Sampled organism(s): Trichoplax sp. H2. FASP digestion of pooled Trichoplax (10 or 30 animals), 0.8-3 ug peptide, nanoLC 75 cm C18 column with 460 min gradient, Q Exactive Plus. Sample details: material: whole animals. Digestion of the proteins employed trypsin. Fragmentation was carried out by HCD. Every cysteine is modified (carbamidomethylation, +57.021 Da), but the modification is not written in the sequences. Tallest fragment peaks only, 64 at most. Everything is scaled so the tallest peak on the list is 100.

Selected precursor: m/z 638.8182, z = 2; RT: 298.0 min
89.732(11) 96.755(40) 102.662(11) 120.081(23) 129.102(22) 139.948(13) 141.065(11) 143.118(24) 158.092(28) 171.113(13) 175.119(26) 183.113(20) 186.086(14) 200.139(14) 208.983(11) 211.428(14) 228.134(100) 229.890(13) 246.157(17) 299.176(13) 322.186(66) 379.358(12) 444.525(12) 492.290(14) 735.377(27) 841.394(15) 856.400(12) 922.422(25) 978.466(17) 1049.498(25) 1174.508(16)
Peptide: LNANEDQAVFR
Confidence: 0.99
Modifications: none; Mass error: +0.8 ppm; Share of listed intensity explained: 60%; Cleavages seen: 6 of 10; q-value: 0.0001; Precursor neutral mass: 1275.622 Da; Order not shown by the fragments: L1-N2, N4-E5, D6-Q7, A8-V9
Peak assignments:
* 120.08 = imm(F)
* 143.12 = int(AV-CO)
* 158.09 = y1-NH3
* 171.11 = int(AV)
* 175.12 = y1
* 186.09 = int(NA)
* 200.14 = a2
* 228.13 = b2
* 299.18 = b3
* 322.19 = y2
* 492.29 = y4
* 735.38 = y6
* 978.47 = y8
* 1049.50 = y9